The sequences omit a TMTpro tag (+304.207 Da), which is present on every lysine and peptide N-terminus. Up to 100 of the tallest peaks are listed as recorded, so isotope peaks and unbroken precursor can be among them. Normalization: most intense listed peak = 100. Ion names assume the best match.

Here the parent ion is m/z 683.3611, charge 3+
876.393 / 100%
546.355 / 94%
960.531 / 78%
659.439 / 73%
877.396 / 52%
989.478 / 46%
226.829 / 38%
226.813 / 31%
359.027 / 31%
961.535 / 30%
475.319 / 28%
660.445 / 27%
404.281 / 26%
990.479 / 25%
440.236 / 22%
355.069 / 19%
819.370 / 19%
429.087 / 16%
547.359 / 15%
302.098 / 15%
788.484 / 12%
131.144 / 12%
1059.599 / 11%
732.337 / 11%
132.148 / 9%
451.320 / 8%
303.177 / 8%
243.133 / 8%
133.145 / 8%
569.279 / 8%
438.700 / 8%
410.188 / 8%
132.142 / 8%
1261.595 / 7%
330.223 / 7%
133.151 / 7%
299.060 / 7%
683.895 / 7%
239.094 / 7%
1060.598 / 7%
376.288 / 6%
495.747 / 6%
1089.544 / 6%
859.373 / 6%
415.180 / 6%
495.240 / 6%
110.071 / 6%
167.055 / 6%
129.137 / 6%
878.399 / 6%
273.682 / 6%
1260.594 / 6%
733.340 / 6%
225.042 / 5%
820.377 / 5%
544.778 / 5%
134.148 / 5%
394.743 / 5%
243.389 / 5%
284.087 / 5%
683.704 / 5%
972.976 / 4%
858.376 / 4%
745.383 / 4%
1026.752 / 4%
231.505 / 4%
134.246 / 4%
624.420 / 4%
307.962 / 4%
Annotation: 110.07: imm(H), 129.14: tag reporter, 131.14: tag reporter, 132.14: tag reporter, 132.15: tag reporter, 133.15: tag reporter, 133.15: tag reporter, 134.15: tag reporter, 243.13: int(LE), 284.09: int(EGD-H2O), 302.10: int(EGD), 303.18: y3, 376.29: a1, 404.28: b1, 410.19: y7²⁺, 415.18: int(LEGD), 438.70: y8²⁺, 440.24: y4, 475.32: b2, 495.24: y9²⁺, 544.78: y10²⁺, 546.36: b3, 547.36: b3+i, 569.28: y5, 659.44: b4, 660.45: b4+i, 732.34: y6, 733.34: y6+i, 788.48: b5, 819.37: y7, 820.38: y7+i, 858.38: y8-H2O, 859.37: y8-NH3, 876.39: y8, 877.40: y8+i, 878.40: y8+2i, 960.53: b7, 961.54: b7+i, 989.48: y9, 990.48: y9+i, 1059.60: b8, 1060.60: b8+i, 1260.59: y12, 1261.60: y12+i
Best candidate: VAALEGDVLGSYQ(deam)HGAR
Estimated confidence: firm
Explained intensity: 78%; Neutral mass: 2047.061 Da

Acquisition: The digesting enzyme was trypsin. Acquisition was done on Orbitrap Fusion Lumos.